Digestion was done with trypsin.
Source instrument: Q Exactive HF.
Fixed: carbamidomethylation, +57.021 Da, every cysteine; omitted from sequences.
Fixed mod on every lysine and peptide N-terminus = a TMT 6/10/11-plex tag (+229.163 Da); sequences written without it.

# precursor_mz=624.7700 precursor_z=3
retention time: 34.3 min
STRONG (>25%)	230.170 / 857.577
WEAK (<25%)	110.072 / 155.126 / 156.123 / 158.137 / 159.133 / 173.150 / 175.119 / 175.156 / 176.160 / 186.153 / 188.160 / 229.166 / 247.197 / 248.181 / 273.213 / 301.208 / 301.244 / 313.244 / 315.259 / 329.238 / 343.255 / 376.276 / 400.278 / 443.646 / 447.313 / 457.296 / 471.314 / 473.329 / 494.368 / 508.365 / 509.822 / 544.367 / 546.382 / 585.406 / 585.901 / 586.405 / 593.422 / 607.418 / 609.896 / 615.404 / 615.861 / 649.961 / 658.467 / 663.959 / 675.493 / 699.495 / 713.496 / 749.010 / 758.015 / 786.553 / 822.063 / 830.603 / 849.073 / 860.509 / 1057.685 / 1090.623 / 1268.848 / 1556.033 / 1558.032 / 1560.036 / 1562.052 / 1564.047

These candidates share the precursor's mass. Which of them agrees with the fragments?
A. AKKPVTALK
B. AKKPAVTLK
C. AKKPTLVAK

The answer is C. The b and y ions that match come to 7 for A, 7 for B and 12 for C.

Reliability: high, 99%
Explained peaks:
  230.170 intact tag
  273.213 a1
  301.208 b1
  376.276 y1
  447.313 y2
  508.365 b3²⁺
  546.382 y3
  607.418 b5²⁺
  658.467 b2
  663.959 b6²⁺
  713.496 b7²⁺
  749.010 b8²⁺
  786.553 y8²⁺
  857.577 y6